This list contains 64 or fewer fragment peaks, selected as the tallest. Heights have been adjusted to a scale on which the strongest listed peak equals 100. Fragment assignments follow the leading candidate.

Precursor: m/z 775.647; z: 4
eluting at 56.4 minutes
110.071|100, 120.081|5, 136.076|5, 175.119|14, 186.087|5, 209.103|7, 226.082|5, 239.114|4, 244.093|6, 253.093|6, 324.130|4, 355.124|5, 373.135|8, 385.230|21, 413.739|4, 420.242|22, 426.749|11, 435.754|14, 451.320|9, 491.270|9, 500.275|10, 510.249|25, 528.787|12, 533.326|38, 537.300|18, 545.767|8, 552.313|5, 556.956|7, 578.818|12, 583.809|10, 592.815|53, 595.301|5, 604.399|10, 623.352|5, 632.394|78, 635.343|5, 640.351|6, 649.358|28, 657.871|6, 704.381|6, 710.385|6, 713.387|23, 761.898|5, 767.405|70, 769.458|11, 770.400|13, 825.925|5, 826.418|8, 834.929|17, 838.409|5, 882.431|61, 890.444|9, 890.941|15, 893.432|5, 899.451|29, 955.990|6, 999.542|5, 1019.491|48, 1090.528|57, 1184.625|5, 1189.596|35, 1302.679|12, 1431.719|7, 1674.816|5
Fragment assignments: 175.119 (y1 +R), 552.313 (y4 +TYL), 623.352 (y5 +A), 710.385 (y6 +S), 767.405 (y7 +G), 882.431 (y8 +D), 1019.491 (y9 +H), 510.249 (y9^2), 1090.528 (y10 +A), 545.767 (y10^2), 1189.596 (y11 +V), 595.301 (y11^2), 1302.679 (y12 +I), 1431.719 (y13 +E), 1674.816 (y15 +NE), 420.242 (b1 +[TMTpro]-D), 533.326 (b2 +L), 632.394 (b3 +V), 769.458 (b4 +H), 385.230 (b4^2), 435.754 (b5^2 +T), 999.542 (b6 +E), 500.275 (b6^2), 528.787 (b7^2 +G), 1184.625 (b8 +Q), 592.815 (b8^2), 649.358 (b9^2 +L), 713.387 (b10^2 +Q), 834.929 (b12^2 +NE), 899.451 (b13^2 +E), 955.990 (b14^2 +I), 826.418 (b20^3), 893.432 (y16-NH3^2), 426.749 (b5-H2O^2), 491.270 (b6-H2O^2), 583.809 (b8-H2O^2), 640.351 (b9-H2O^2), 704.381 (b10-H2O^2), 761.898 (b11-NH3^2), 825.925 (b12-H2O^2), 890.444 (b13-H2O^2), 890.941 (b13-NH3^2), 604.399 (a3), 186.087 (internal GQ), 209.103 (internal AH), 226.082 (internal NE-H2O), 239.114 (internal HT), 244.093 (internal NE), 253.093 (internal HD), 324.130 (internal AHD), 355.124 (internal NEE-H2O), 373.135 (internal NEE), 110.071 (Imm-H), 136.076 (Imm-Y)
Match: [TMTpro]-DLVHTEGQLQNEEIVAHDGSATYLR (confidence 99%)
Chemical formula: C127[13C]7H212N36[15N]2O46
Theoretical neutral mass: 3098.5593 Da
Backbone bonds with an ion: 21 of 24
Source protein: Intraflagellar transport protein 25 homolog (IFT25, Q9Y547)
Location: 92-116
Neutral mass: 3098.559 Da

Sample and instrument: Source organism: Homo sapiens. Sample conditions: strain: HEC-50B; material: cells; time: 12 days culture; extract: phosphopeptides (Fe-NTA enrichment); mixed conditions: wild type and MAPK14 knockout, 2D monolayer and 3D spheroid; fraction: 2. Digestion of the proteins employed trypsin. Spectra were acquired by HCD fragmentation; the instrument was Orbitrap Exploris 480.